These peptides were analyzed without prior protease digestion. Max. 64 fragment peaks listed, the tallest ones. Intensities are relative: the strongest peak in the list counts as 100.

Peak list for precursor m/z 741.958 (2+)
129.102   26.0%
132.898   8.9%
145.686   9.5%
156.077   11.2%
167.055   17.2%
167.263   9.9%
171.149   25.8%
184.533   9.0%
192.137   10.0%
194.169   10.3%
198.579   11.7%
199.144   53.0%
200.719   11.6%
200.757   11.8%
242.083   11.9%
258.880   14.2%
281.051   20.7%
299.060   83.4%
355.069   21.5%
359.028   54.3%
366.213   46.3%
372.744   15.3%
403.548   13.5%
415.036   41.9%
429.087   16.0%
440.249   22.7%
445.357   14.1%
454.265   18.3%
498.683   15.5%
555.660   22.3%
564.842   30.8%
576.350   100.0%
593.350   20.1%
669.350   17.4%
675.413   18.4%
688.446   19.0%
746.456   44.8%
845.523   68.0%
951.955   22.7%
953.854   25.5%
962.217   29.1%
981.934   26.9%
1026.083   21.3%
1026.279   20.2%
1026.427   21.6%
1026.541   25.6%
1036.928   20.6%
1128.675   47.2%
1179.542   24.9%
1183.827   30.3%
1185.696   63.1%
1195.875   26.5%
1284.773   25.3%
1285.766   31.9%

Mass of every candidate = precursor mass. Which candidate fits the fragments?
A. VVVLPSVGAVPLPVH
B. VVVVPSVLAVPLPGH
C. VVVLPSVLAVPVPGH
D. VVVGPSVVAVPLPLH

D
The b and y ion matches total 5 for A, 5 for B, 5 for C and 12 for D.

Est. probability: 99%
Peak labels: 156.077: y1, 171.149: a2, 199.144: b2, 366.213: y3, 454.265: internal-PSVVA, 564.842: y11^2+, 576.350: y5, 593.350: y12^2+, 675.413: y6, 746.456: y7, 845.523: y8, 1128.675: y11, 1185.696: y12, 1284.773: y13, 1285.766: y13 iso1